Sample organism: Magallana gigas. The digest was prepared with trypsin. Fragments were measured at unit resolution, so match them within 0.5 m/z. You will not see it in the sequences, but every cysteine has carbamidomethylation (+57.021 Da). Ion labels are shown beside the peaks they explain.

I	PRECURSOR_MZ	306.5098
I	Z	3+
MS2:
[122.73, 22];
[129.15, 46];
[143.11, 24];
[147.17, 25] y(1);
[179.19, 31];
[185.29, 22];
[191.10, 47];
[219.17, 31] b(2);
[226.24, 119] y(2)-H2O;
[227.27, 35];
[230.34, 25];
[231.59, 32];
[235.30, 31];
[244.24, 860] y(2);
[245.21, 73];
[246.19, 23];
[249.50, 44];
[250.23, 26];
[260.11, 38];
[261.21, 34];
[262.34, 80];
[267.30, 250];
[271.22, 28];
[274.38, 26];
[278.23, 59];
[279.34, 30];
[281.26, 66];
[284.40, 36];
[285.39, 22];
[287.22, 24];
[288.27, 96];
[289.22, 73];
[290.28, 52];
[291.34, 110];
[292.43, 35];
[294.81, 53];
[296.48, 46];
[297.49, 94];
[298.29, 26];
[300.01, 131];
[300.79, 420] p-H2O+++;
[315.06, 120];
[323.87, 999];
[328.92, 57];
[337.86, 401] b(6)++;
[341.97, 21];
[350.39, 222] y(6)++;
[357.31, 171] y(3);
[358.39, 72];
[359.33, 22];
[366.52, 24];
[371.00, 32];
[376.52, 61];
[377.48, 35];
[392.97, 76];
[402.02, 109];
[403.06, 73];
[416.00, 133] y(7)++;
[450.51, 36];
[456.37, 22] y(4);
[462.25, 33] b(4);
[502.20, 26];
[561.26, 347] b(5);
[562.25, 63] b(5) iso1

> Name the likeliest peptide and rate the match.
SMKDVLPK, probability 99%

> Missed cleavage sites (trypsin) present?
The missed-cleavage count is 1, with no cut after K3.

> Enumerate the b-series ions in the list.
b2, b4, b5 and b6.

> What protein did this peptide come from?
Sulfide:quinone oxidoreductase, mitochondrial (CGI_10002617, K1QTY5), residues 94 to 101; the same sequence is also encoded elsewhere (other genes: 2).